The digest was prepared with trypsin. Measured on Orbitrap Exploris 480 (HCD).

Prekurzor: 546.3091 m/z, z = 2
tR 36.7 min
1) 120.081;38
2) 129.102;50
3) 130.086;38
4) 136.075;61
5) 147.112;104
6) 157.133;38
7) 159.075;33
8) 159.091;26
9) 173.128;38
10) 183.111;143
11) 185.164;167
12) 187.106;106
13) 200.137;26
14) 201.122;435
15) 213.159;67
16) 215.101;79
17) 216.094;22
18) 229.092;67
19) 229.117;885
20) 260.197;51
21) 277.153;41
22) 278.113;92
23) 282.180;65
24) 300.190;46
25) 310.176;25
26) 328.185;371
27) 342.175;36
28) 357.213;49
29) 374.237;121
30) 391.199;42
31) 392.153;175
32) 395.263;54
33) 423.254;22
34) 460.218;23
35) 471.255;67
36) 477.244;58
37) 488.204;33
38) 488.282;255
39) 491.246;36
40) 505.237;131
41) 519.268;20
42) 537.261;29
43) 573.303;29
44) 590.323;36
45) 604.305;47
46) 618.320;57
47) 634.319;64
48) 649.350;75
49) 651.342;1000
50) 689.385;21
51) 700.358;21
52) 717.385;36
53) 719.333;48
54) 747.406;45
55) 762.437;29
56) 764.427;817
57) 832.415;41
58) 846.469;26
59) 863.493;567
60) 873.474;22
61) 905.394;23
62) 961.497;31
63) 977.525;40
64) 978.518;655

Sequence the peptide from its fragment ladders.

For precursor m/z 546.3091 and charge 2+: neutral mass 1090.604 Da.

y ions in order from the C-terminus, measured from water plus a proton (19.018):
y1 147.112: +128.094 = K
y2 260.197: +113.085 = L/I
y3 374.237: +114.040 = N
y4 488.282: +114.045 = N
y5 651.342: +163.060 = Y
y6 764.427: +113.085 = L/I
y7 863.493: +99.066 = V
y8 978.518: +115.025 = D
Going from the last y ion to the whole peptide (MH+): 113.09 = L/I

b series, reading in from the N-terminus, initial value a proton (1.007):
b2 229.117: +228.110 = a gap that may be D + L/I, or E + V, or M + P (this step gives no order)
b3 328.185: +99.068 = V
b ion 832.415: +504.230 = a gap, left open
Between the last b ion and the whole peptide (MH+ - H2O): 241.19 = a gap that may be K + L/I (this step gives no order)

The spectrum is assigned to IDVLYNNIK, calculated mass 1090.602 Da. These steps cannot tell L from I.

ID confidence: very strong
Assigned peaks: {"y5": 651.342, "b2": 229.117, "y6": 764.427, "y8": 978.518, "y7": 863.493, "a2": 201.122, "b3": 328.185, "y4": 488.282, "int(YNN)": 392.153, "int(VL-28)": 185.164, "int(LYNN)": 505.237, "y3": 374.237, "int(DV-28)": 187.106, "y1": 147.112, "int(YN)": 278.113, "int(DV)": 215.101, "int(NN)": 229.092, "int(VL)": 213.159, "y4-17": 471.255, "y5-17": 634.319, "immonium Y": 136.075, "y2": 260.197, "y1-18": 129.102, "y3-17": 357.213, "a3": 300.190, "y6-17": 747.406, "b7": 832.415, "int(LY)": 277.153, "y1-17": 130.086, "int(DVLY)": 491.246, "int(NNI)": 342.175, "y8-17": 961.497, "y7-17": 846.469, "b3-18": 310.176, "b4-18": 423.254, "b6-18": 700.358}